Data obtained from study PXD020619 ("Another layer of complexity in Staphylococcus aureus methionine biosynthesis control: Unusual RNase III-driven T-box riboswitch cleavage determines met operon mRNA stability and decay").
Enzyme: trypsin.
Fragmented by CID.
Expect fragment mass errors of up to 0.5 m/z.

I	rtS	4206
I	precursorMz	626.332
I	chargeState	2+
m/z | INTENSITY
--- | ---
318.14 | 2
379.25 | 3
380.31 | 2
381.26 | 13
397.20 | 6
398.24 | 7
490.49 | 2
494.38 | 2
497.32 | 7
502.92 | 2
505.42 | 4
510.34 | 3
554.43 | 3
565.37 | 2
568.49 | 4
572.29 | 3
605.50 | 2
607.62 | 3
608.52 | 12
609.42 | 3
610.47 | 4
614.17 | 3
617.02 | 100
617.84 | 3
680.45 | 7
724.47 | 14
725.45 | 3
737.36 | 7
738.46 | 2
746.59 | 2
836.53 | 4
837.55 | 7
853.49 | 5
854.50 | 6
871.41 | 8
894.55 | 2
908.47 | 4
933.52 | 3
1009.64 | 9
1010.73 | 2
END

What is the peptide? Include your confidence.
DNQTIDAIPVR(+10.01) 99%

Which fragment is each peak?
y3 381.26; y4 494.38; y6 680.45; b5 572.29; b8 871.41; b8-H2O 853.49; b8-NH3 854.50; precursor-H2O^2 617.02

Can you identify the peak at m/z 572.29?
The annotation at m/z 572.29 is b5, which stands for the first 5 residues (DNQTI), charge 1+.